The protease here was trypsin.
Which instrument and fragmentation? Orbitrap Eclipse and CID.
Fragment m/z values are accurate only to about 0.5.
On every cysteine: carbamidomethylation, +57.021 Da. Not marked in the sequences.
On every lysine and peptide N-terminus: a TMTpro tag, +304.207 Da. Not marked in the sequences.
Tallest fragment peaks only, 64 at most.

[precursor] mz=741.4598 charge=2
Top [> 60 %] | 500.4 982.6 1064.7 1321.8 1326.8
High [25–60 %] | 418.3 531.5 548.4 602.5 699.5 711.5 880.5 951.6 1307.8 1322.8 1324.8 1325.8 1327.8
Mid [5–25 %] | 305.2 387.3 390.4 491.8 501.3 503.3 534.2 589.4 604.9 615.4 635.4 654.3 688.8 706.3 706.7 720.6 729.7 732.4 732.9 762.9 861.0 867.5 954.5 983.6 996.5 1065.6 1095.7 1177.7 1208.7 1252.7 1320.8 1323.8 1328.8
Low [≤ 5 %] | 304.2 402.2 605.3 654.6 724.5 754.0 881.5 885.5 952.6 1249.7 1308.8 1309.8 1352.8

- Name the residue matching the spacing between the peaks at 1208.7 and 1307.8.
  A gap of 99.1 fits valine (V), residue mass 99.1.

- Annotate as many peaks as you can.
  387.3 → y3 +LVR
500.4 → y4 +L
615.4 → y5 +D
880.5 → y7 +HQ
951.6 → y8 +A
1064.7 → y9 +L
418.3 → b1 +L
531.5 → b2 +L
602.5 → b3 +A
867.5 → b5 +HQ
982.6 → b6 +D
491.8 → b6^2
1095.7 → b7 +L
548.4 → b7^2
1208.7 → b8 +L
604.9 → b8^2
1307.8 → b9 +V
390.4 → a1
503.3 → a2
711.5 → a4
732.4 → prec-H2O^2
501.3 → y4 isotope
881.5 → y7 isotope
952.6 → y8 isotope
983.6 → b6 isotope
1065.6 → y9 isotope
1308.8 → b9 isotope

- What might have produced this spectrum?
    LLAHQDLLVR (very high, 99%)

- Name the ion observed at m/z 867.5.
  m/z 867.5 is assigned as b5, that is, the first 5 residues (LLAHQ), charge 1+.